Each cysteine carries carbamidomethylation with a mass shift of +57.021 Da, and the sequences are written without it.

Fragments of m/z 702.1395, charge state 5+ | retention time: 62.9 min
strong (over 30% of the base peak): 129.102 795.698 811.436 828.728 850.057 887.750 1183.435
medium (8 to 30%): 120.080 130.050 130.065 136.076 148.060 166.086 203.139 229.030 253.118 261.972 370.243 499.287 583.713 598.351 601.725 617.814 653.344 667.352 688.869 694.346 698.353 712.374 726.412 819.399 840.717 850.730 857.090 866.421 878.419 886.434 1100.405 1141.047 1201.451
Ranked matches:
1. KGLAEVQQDGEAEEGATSDGEKKREGVTPWASF (prob. 60%)
2. anything else (prob. 40%)
Measured neutral mass: 3505.661 Da
Matched peaks: y1 166.09, imm. F 120.08, y2 253.12, b6 598.35, b7 726.41, b5 499.29, b4 370.24, y21++ 1141.05

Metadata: Taxon: Homo sapiens. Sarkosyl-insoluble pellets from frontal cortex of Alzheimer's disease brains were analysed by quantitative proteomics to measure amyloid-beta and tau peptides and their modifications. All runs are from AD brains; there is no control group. Recorded for this sample: material: frontal cortex; clinical group: Alzheimer's disease. The digesting enzyme was Lys-N. Instrument and fragmentation method: Orbitrap Eclipse, HCD.